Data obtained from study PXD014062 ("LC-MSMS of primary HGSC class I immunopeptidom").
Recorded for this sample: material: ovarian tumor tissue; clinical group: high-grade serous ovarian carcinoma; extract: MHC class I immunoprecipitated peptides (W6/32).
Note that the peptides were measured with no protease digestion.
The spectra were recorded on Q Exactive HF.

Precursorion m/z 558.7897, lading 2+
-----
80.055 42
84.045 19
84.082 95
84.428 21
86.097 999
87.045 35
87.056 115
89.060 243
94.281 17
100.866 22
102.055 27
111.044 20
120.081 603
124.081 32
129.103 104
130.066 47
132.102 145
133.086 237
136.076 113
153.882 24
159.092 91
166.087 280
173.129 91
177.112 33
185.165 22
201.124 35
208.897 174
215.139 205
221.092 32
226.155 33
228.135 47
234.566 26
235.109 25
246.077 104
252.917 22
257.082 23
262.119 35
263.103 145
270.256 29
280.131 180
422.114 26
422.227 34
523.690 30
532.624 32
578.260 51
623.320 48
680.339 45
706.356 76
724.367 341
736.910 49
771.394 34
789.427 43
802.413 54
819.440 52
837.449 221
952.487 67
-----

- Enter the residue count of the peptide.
  The peptide is 9 residues long.

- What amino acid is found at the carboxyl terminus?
  F (phenylalanine).

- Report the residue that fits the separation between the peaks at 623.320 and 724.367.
  Observed difference: 101.047. Matching residue: threonine (T). Residue mass: 101.048.

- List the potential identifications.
  * KPYSFTINF (prob. 0.99)

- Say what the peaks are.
  y1 166.09 | y2 280.13 | b2 226.16 | b5 623.32 | b6 724.37 | b7 837.45 | y2-H2O 262.12 | y2-NH3 263.10 | b6-H2O 706.36 | b7-H2O 819.44 | TI internal 215.14 | IN internal 228.14 | SF internal 235.11 | imm K-NH3 84.08 | imm L/I 86.10 | imm N 87.06 | imm F 120.08 | imm Y 136.08

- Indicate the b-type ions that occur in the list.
  b2, b5, b6 and b7.